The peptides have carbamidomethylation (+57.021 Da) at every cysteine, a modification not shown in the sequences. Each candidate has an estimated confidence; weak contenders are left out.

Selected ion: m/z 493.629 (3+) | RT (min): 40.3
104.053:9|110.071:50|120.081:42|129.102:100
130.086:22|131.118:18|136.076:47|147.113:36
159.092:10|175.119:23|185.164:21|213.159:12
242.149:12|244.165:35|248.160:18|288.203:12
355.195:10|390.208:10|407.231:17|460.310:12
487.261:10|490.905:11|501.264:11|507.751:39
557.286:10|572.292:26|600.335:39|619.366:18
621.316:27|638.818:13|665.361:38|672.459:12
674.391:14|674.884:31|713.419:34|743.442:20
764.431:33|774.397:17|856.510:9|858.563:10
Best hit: LQNQHSVVILVTK [almost certain, 99%]
Modifications: none; Molecular formula: C66H115N19O19; Monoisotopic mass: 1477.8617 Da; Explained intensity: 39%; Bond coverage: 6 of 12; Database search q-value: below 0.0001; Observed mass: 1477.865 Da; Residues the ladder does not order: L1-Q2, N3-H5, S6-V7, V8-I9, L10-V11
Labelled peaks: y1 at 147.113, y2 at 248.160, y4 at 460.310, y6 at 672.459, y8 at 858.563, y11++ at 619.366, b2 at 242.149, b5 at 621.316, y1-H2O at 129.102, y1-NH3 at 130.086, y12-H2O++ at 674.391, y12-NH3++ at 674.884, imm. H at 110.071
Further peaks fit a co-eluting peptide: KPLPDNVIVQEPK [z=3] - y2 at 244.165, y4 at 501.264, y5 at 600.335, b6 at 665.361, y6 at 713.419, b7 at 764.431

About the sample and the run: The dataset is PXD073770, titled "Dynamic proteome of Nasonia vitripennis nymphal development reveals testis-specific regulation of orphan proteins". The sample is from Nasonia vitripennis. Proteins were subjected to digestion with trypsin. Instrument of acquisition: Q Exactive HF.